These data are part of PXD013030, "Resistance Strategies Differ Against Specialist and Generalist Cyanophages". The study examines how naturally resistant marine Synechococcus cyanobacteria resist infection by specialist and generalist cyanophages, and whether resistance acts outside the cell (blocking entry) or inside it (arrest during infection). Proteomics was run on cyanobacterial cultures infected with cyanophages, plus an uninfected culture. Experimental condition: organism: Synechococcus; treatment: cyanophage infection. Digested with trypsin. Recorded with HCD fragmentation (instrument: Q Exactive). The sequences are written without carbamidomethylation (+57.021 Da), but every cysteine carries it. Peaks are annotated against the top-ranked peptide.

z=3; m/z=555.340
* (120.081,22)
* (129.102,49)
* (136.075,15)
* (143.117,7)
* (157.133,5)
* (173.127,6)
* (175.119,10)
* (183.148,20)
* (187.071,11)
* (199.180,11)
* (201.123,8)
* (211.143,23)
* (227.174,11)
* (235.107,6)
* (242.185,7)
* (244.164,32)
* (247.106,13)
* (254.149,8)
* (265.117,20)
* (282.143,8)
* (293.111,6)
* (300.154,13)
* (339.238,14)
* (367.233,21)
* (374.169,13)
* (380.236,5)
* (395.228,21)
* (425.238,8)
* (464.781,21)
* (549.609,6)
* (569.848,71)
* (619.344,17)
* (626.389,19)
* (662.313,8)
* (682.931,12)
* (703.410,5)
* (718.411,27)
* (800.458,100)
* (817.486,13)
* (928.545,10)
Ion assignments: 175.119 is y1; 703.410 is y6; 800.458 is y7; 928.545 is y8; 464.781 is y8 2+; 569.848 is y10 2+; 626.389 is y11 2+; 682.931 is y12 2+; 187.071 is b2; 300.154 is b3; 282.143 is b3-H2O; 395.228 is b4-H2O; 183.148 is internal LP-CO; 199.180 is internal IL-CO; 211.143 is internal LP; 227.174 is internal IL; 242.185 is internal LK; 339.238 is internal PLK
Sequence: EGILLPLKPSTLLNR
Posterior probability: 99%
Mods: none | Formula: C76H134N20O21 | Intensity explained: 55% | Cleavages seen: 8 of 14 | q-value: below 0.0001 | Residues the ladder does not order: E1-G2, P6-L7, S10-N14